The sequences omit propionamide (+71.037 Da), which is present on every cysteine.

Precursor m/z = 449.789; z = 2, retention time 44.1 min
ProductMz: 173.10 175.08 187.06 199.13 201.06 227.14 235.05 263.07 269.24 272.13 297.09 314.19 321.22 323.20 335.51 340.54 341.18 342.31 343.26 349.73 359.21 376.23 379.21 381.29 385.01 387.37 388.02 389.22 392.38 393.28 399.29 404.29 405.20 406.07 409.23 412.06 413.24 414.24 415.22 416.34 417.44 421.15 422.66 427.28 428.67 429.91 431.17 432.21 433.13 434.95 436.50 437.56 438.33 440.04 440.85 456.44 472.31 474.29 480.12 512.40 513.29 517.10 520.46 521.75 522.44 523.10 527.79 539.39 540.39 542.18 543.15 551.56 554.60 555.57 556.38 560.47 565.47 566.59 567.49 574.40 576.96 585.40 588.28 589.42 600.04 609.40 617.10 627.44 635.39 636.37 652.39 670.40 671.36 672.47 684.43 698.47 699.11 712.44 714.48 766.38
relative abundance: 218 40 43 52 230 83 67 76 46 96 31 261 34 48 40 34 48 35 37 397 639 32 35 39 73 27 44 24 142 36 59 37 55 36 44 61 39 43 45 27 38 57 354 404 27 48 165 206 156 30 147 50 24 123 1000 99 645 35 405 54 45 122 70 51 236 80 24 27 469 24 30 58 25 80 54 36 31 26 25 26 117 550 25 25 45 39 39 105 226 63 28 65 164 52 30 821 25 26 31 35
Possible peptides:
1. SIILLSPR 99%
Modified residues: none; Chemical formula: C41H75N11O11; Monoisotopic mass: 897.5648 Da; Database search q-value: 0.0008; Observed mass: 897.563 Da; Order taken from the database: S1-I2
Fragment matches: y(1) at 175.08 | y(2) at 272.13 | y(3) at 359.21 | y(4) at 472.31 | y(5) at 585.40 | y(6) at 698.47 | y(6)++ at 349.73 | b(2) at 201.06 | b(3) at 314.19 | b(4) at 427.28 | b(5) at 540.39 | b(6) at 627.44 | b(5)-H2O at 522.44 | b(6)-H2O at 609.40 | a(2) at 173.10 | precursor-H2O++ at 440.85

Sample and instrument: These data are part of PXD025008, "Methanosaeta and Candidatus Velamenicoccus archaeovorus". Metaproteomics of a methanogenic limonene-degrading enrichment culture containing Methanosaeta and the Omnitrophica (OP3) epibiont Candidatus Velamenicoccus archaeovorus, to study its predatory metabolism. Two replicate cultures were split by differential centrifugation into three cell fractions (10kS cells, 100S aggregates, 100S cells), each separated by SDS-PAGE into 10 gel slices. Conditions of this sample: run type: fraction series; organism: Methanosaeta and Candidatus Velamenicoccus archaeovorus (enrichment culture); material: cells; medium: methanogenic medium with limonene as carbon source; extract: 10 000 S pellet (10kS cells); fraction: gel slice 10. The protease used was trypsin. Acquired on LTQ Orbitrap Velos with CID. Low-resolution MS/MS; allow 0.5 m/z on fragment masses.